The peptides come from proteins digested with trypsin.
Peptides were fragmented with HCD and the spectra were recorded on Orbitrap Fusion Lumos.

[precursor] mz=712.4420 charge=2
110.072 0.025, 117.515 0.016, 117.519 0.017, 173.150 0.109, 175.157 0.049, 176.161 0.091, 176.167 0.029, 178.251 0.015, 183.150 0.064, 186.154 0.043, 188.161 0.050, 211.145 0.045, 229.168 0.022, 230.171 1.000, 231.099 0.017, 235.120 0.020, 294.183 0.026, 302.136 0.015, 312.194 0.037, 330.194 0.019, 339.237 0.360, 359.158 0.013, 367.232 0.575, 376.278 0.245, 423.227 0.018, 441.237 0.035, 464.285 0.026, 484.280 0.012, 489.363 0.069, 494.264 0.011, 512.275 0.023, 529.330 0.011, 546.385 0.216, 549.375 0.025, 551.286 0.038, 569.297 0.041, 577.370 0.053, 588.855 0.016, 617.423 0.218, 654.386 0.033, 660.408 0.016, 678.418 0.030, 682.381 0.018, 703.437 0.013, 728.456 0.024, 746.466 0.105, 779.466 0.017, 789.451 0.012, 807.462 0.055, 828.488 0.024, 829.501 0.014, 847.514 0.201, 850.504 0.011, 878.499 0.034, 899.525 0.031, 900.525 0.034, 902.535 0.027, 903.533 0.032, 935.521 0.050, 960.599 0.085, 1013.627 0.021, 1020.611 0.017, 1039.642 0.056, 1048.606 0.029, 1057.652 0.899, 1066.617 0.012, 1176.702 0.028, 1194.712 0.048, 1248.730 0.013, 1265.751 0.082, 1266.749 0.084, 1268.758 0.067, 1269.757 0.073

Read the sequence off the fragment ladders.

A neutral mass of 1422.869 Da follows from the precursor at m/z 712.4420 with charge 2+.

Reading from the C-terminal end, the y series starts at water plus a proton (19.018):
y1 376.278: +357.260 = K(+229.16)
y2 489.363: +113.085 = L/I
y3 546.385: +57.022 = G
y4 617.423: +71.038 = A
y5 746.466: +129.043 = E
y6 847.514: +101.048 = T
y7 960.599: +113.085 = L/I
y8 1057.652: +97.053 = P
Step from the last y ion to MH+: 366.22 = H with the terminal +229.16

b ions in order from the N-terminus, measured from a proton (1.007):
b1 367.232: +366.225 = H with the terminal +229.16
b2 464.285: +97.053 = P
b3 577.370: +113.085 = L/I
b4 678.418: +101.048 = T
b5 807.462: +129.044 = E
b6 878.499: +71.037 = A
b7 935.521: +57.022 = G
b8 1048.606: +113.085 = L/I
How far from the last b ion to MH+ minus water? 357.26 = K(+229.16)

The matching sequence is (+229.16)-HPLTEAGIK(+229.16), which has a calculated mass of 1422.860 Da. Caveat: nothing in these steps tells L from I.

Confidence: 0.99
Fragment assignments:
* 110.072 = imm H
* 183.150 = int. PL-CO
* 211.145 = int. PL
* 230.171 = tag ion
* 231.099 = int. TE
* 294.183 = int. PLT-H2O
* 302.136 = int. TEA
* 312.194 = int. PLT
* 339.237 = a1+
* 359.158 = int. TEAG
* 367.232 = b1+
* 376.278 = y1+
* 441.237 = int. PLTE
* 464.285 = b2+
* 489.363 = y2+
* 512.275 = int. PLTEA
* 529.330 = y8++
* 546.385 = y3+
* 549.375 = a3+
* 569.297 = int. PLTEAG
* 577.370 = b3+
* 617.423 = y4+
* 660.408 = b4-H2O+
* 678.418 = b4+
* 703.437 = prec-H2O++
* 728.456 = y5-H2O+
* 746.466 = y5+
* 779.466 = a5+
* 789.451 = b5-H2O+
* 807.462 = b5+
* 829.501 = y6-H2O+
* 847.514 = y6+
* 850.504 = a6+
* 878.499 = b6+
* 935.521 = b7+
* 960.599 = y7+
* 1020.611 = a8+
* 1039.642 = y8-H2O+
* 1048.606 = b8+
* 1057.652 = y8+